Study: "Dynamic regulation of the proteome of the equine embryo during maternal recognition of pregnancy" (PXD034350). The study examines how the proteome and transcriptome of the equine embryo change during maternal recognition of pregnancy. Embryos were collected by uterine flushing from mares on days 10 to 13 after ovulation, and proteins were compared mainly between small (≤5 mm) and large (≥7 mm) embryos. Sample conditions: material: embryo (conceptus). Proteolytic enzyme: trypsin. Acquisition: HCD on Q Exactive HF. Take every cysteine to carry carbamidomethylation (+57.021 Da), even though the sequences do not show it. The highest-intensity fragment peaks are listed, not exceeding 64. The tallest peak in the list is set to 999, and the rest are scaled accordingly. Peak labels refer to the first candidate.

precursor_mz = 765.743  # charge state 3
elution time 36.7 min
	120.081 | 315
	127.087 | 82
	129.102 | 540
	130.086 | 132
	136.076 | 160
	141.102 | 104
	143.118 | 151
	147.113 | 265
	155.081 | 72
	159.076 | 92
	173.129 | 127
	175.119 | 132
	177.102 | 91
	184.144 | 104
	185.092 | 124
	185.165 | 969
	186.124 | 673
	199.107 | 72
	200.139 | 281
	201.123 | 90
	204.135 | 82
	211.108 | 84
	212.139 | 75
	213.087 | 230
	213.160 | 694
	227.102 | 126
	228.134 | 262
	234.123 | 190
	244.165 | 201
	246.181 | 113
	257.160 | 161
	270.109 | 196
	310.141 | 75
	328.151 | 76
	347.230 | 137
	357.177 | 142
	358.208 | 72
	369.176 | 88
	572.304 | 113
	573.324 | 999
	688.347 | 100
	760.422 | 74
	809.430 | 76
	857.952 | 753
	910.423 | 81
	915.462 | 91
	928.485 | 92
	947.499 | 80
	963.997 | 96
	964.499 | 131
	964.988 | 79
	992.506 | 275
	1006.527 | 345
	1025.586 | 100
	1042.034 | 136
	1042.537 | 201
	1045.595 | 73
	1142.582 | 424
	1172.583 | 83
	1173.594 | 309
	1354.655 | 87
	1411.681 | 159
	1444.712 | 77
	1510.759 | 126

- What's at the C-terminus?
  It is lysine (K).

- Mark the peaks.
  m/z 147.11: y1
m/z 246.18: y2
m/z 347.23: y3
m/z 573.32: y5
m/z 688.35: y6
m/z 809.43: y14++
m/z 857.95: y15++
m/z 915.46: y16++
m/z 964.00: y17++
m/z 992.51: y18++
m/z 1042.03: y19++
m/z 213.16: b2
m/z 129.10: y1-H2O
m/z 130.09: y1-NH3
m/z 185.17: a2
m/z 270.11: internal-GPD
m/z 310.14: internal-PDP
m/z 328.15: internal-PET
m/z 369.18: internal-VGPD
m/z 136.08: immonium Y
m/z 964.50: y17++ iso1
m/z 1042.54: y19++ iso1

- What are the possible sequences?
  #1 VIVGPDPSLVYRPDVDPETVK (0.99)

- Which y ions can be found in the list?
  y1, y2, y3, y5, y6, y14, y15, y16, y17, y18 and y19.

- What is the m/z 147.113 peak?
  m/z 147.113 is y1: the last residue (K), charge 1+.